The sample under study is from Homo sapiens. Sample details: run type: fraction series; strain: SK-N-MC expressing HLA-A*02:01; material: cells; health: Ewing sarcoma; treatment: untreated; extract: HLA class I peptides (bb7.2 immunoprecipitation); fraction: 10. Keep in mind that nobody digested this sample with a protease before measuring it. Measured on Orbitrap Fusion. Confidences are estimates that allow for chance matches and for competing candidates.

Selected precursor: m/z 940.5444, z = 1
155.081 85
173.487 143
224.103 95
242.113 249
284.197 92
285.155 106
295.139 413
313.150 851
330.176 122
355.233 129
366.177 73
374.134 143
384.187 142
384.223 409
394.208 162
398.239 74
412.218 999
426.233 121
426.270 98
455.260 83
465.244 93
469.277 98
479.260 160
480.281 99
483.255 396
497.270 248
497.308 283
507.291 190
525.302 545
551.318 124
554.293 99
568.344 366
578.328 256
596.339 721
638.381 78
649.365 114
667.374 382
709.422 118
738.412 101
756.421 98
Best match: ALPGSAVLAAA
Assignment confidence: 0.99
Formula: C42H73N11O13
Bonds covered: 5 of 10
From protein: RELT-like protein 1 (RELL1, Q8IUW5)
Protein positions: 5-15
Protein's organism: Homo sapiens
Stretches of unproven order: A1-L2, P3-S5
Fragment annotation: 398.239 a(5); 426.233 b(5); 469.277 a(6); 479.260 b(6)-H2O; 497.270 b(6); 568.344 a(7); 578.328 b(7)-H2O; 596.339 b(7); 709.422 b(8); 738.412 y(9)-H2O; 756.421 y(9)